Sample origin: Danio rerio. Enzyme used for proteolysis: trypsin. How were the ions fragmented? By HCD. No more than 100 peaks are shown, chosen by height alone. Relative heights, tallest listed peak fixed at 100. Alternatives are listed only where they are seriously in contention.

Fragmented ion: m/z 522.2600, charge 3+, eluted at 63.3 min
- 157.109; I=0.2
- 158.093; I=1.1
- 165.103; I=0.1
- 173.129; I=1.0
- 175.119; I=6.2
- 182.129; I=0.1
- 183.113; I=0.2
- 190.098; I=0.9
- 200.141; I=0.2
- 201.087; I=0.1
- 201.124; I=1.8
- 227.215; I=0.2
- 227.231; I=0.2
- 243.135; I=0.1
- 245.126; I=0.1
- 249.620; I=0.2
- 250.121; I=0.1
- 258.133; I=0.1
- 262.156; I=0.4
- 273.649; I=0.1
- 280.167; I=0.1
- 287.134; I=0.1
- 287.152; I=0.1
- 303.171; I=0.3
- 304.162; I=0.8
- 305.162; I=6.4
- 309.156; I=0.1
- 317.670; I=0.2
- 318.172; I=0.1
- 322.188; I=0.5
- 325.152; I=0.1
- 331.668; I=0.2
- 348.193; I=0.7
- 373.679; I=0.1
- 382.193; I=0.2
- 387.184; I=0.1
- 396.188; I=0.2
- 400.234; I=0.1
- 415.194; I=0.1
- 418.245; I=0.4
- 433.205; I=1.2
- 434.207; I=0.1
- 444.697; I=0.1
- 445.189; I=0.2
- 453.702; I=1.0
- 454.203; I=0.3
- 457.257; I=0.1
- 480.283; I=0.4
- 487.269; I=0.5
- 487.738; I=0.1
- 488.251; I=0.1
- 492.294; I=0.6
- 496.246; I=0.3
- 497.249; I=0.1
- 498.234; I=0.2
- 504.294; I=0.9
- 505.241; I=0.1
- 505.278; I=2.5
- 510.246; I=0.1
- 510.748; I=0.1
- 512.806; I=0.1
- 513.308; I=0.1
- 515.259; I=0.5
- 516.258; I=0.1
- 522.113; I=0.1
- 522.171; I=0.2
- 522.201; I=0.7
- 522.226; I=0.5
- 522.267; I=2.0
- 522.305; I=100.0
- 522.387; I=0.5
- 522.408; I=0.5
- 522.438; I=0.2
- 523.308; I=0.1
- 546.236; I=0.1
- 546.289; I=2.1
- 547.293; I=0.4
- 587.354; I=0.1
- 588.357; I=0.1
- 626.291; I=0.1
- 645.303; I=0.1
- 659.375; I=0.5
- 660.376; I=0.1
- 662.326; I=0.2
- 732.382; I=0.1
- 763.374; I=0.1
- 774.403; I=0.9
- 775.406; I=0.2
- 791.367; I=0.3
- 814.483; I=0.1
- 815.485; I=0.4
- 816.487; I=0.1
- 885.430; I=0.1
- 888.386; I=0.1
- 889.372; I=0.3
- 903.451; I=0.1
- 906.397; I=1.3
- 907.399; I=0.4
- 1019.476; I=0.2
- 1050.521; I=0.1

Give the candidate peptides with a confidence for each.
1. KRDDFEDILEER - 99%

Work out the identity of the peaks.
y1+ = 175.12, y4+ = 546.29, b7+ = 906.40, y3+ = 433.21, y1-NH3+ = 158.09, b7++ = 453.70, y6+ = 774.40, y2+ = 304.16, y5+ = 659.38, b4+ = 515.26, b7+ M+1 = 907.40, y4+ M+1 = 547.29, b7++ M+1 = 454.20, b6+ = 791.37, b7-NH3+ = 889.37, b5+ = 662.33, b6++ = 396.19, y1-H2O+ = 157.11, b4-NH3+ = 498.23, b7-NH3++ = 445.19, b8+ = 1019.48, y6+ M+1 = 775.41, b5++ = 331.67, b4-NH3++ = 249.62, y4++ = 273.65, y3+ M+1 = 434.21, b7-H2O++ = 444.70, b7-H2O+ = 888.39, b3+ = 400.23, y5+ M+1 = 660.38, b5-NH3+ = 645.30, LE internal = 243.14, a6+ = 763.37, y3-H2O+ = 415.19, b4-NH3++ M+1 = 250.12, y7+ = 903.45, b4+ M+1 = 516.26, y2-NH3+ = 287.13, b4++ = 258.13, y8+ = 1050.52, b6-H2O++ = 387.18, b8++ M+1 = 510.75, y7-H2O+ = 885.43, b8++ = 510.25

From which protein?
Dihydroxyacetone phosphate acyltransferase (gnpat, F1QAU7), residues 16 to 27.